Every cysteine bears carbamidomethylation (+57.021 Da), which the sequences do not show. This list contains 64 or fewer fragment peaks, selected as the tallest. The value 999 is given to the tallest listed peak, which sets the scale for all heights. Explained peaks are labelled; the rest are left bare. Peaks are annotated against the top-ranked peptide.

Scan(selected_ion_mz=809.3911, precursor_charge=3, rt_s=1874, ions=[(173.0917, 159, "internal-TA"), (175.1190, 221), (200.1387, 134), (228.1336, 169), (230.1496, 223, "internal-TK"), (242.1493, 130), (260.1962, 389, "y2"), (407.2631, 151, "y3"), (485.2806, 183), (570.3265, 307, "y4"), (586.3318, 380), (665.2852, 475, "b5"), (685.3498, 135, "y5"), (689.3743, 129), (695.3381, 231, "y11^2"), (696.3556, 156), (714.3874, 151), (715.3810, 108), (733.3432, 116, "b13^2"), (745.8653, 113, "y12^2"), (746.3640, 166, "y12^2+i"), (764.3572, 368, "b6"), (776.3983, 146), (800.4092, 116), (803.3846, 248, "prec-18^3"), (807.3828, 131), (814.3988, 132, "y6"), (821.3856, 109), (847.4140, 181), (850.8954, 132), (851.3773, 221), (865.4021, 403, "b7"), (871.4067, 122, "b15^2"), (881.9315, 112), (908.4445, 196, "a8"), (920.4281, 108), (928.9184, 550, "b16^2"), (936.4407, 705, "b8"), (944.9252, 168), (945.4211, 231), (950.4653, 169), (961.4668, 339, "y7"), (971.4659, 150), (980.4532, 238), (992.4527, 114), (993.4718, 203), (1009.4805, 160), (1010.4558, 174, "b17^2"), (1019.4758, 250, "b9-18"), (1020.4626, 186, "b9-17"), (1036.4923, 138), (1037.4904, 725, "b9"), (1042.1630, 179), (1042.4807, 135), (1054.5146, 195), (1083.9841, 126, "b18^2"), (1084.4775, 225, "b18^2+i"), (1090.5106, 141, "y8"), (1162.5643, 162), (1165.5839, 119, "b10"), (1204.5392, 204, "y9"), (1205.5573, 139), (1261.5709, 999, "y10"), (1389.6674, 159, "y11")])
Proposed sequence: YRTEDVTATKGNEFEDYFLK [99%]
Modified residues: none
Formula: C109H160N26O37
Precursor mass error: +3.2 ppm
Share of listed intensity explained: 62%
Bonds covered: 14 of 19
Precursor neutral mass: 2425.151 Da
Order not fixed by the main ion series: Y1-D5, L19-K20

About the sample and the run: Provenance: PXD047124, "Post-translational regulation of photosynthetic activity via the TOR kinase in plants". In terms of species, the sample is from Nicotiana benthamiana. Sample details: material: leaf; treatment: vehicle (DMSO). Digested with trypsin. The spectra come from Q Exactive, and fragmentation was by HCD.